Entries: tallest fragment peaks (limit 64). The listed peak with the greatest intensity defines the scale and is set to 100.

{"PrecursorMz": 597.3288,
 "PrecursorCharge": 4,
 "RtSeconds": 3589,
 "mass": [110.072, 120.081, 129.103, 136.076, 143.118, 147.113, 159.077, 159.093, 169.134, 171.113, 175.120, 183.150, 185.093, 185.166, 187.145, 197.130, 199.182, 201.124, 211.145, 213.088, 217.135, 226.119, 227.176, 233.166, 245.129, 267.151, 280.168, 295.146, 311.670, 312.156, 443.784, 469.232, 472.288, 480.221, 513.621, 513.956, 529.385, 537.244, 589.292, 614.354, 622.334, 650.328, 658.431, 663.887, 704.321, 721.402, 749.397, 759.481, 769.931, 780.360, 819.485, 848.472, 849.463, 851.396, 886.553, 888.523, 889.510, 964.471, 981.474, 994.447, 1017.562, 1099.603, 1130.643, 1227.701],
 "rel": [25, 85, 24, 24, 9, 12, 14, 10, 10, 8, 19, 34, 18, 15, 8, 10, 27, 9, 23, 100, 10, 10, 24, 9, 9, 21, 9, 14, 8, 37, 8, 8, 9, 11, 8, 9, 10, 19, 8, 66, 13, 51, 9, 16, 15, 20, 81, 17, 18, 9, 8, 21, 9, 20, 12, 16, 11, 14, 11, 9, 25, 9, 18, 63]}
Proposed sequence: DAGVHGLVVPDVPLEETEILRK (99%)
Chemical formula: C106H176N28O34 | Precursor mass error: -1.8 ppm | Explained intensity: 68% | Stretches of unproven order: D1-H5, I19-R21
Fragment annotation:
  213.088 int PD
  749.397 b8
  614.354 y10^2+
  1227.701 y10
  650.328 b7
  312.156 int VPD
  183.150 int PL-28
  199.182 int IL-28
  110.072 imm H
  1017.562 y8
  227.176 int IL
  129.103 y1-18
  211.145 int PL
  848.472 b9
  721.402 y12^2+
  537.244 b6
  769.931 y13^2+
  185.093 int PD-28
  1130.643 y9
  759.481 y6
  663.887 y11^2+
  888.523 y7
  159.077 a2
  622.334 a7
  147.113 y1
  480.221 b5
  169.134 int VP-28
  529.385 y4
  197.130 int VP
  658.431 y5
  143.118 int GL-28
  513.956 y13^3+ isotope
  469.232 int PLEE
  171.113 int GL
  513.621 y13^3+

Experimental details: Digestion was done with trypsin. Fragmentation technique: HCD.